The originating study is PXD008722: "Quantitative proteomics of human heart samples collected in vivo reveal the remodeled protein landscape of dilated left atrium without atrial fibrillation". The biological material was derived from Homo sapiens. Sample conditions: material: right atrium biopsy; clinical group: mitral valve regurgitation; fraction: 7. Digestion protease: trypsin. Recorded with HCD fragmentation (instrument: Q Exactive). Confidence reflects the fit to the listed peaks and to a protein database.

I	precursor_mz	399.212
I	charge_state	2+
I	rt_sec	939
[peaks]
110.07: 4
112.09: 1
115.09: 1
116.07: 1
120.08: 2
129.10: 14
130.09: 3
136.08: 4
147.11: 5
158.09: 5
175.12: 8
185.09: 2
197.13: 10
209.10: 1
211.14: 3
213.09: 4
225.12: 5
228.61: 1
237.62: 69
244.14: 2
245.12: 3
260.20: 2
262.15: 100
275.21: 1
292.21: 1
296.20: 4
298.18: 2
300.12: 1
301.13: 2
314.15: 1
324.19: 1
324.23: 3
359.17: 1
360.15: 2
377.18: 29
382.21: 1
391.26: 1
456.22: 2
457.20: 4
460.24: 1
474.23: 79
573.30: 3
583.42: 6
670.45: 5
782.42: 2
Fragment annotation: 112.09 (immonium R-NH3), 158.09 (y1-NH3), 175.12 (y1), 185.09 (SP internal), 197.13 (a2), 225.12 (b2), 228.61 (y4-H2O++), 237.62 (y4++), 296.20 (a3), 300.12 (DSP internal), 324.19 (b3), 456.22 (y4-H2O), 457.20 (y4-NH3), 474.23 (y4), 573.30 (y5)
Best hit: (pyro)-QIVDSPR [possible]
Neutral mass: 796.409 Da